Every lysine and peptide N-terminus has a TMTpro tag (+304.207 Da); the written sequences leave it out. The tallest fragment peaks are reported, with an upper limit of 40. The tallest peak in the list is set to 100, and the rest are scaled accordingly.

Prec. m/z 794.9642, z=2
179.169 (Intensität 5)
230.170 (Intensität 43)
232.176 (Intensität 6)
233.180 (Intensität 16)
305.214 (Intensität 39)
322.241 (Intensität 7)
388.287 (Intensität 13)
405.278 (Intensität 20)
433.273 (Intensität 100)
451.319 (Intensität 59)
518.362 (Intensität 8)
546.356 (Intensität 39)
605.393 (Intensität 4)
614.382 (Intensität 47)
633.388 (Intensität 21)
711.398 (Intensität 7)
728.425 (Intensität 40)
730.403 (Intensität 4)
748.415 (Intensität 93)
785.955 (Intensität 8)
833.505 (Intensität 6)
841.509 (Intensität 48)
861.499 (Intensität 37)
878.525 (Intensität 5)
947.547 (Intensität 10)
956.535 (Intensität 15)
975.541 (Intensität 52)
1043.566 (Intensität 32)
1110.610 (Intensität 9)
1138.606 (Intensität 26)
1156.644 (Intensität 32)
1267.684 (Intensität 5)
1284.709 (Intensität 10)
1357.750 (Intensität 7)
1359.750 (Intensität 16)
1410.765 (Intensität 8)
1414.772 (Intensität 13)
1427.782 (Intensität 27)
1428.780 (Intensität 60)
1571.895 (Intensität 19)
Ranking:
1) QLSDLNYK (0.99)
Modifications: only the fixed ones; Error: +1.3 ppm; Explained intensity: 74%; Cleavages seen: 7 of 7; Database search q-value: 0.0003; Measured neutral mass: 1587.914 Da
What each peak is:
m/z 433.273: b1
m/z 748.415: b4
m/z 451.319: y1
m/z 975.541: b6
m/z 841.509: y4
m/z 614.382: y2
m/z 728.425: y3
m/z 546.356: b2
m/z 305.214: whole tag
m/z 861.499: b5
m/z 1043.566: y6
m/z 1156.644: y7
m/z 1138.606: b7
m/z 633.388: b3
m/z 405.278: a1
m/z 956.535: y5
m/z 947.547: a6
m/z 1110.610: a7
m/z 785.955: p-18^2
m/z 518.362: a2
m/z 711.398: y3-17
m/z 833.505: a5
m/z 605.393: a3
m/z 730.403: b4-18

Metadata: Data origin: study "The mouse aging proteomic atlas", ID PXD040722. organism=Mus musculus. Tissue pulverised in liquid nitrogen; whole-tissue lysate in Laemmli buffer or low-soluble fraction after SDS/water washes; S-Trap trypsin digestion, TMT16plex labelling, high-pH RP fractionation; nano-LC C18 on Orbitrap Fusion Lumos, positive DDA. Sample details: strain: C57BL/6J; genotype: wild type; mixed in run: ages 6, 15, 24 and 30 months. The digestion used trypsin. Mass spectrometer used: Orbitrap Fusion Lumos.